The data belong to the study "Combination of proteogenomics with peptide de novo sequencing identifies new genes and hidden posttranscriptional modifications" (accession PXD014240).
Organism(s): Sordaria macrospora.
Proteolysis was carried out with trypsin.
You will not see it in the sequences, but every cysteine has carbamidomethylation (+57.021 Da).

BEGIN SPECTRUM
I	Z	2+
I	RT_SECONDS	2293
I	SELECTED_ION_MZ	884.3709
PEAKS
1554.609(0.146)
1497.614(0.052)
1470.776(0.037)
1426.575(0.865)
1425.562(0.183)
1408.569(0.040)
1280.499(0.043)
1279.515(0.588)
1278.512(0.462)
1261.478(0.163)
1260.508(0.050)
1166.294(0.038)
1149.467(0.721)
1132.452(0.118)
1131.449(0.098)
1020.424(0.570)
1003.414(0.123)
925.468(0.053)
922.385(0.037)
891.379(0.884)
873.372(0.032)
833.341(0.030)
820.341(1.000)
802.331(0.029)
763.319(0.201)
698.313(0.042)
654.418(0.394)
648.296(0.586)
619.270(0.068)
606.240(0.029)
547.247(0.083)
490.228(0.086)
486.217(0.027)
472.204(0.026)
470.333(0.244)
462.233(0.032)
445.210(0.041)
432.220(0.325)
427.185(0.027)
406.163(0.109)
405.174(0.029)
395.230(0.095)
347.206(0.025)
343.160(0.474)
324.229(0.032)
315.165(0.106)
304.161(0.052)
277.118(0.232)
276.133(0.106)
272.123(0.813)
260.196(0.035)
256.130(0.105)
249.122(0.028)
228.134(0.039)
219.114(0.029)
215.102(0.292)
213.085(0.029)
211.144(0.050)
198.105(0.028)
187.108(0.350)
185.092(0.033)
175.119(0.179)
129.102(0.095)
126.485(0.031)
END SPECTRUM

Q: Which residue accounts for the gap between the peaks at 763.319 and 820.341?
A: Gap: 57.022 | Match: glycine (G) | Residue mass: 57.021

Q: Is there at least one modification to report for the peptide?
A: No, none to report.

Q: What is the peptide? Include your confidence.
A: DVGAFEEEAGDTDQER
Match confidence: very high, 99%

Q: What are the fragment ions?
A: y1 (175.119); y2 (304.161); y3 (432.220); y4 (547.247); y5 (648.296); y6 (763.319); y7 (820.341); y8 (891.379); y9 (1020.424); y10 (1149.467); y11 (1278.512); y12 (1425.562); b2 (215.102); b3 (272.123); b4 (343.160); b5 (490.228); b6 (619.270); y7-H2O (802.331); y8-H2O (873.372); y10-H2O (1131.449); y10-NH3 (1132.452); y11-H2O (1260.508); y11-NH3 (1261.478); a2 (187.108); a4 (315.165); a5 (462.233); AF internal (219.114); VGA internal (228.134); FE-CO internal (249.122); GAF internal (276.133); FE internal (277.118); GAFE internal (405.174); FEE internal (406.163); y11 iso1 (1279.515)

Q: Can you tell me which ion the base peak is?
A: The signal at m/z 820.341 is annotated y7: the last 7 residues (GDTDQER), charge 1+.

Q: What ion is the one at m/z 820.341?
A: The peak at m/z 820.341 comes from y7, that is, the last 7 residues (GDTDQER), charge 1+.

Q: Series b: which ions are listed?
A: b2, b3, b4, b5 and b6.

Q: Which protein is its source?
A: SPX domain-containing protein (SMACR_02299, A0A8S8ZVU0), residues 91 to 106.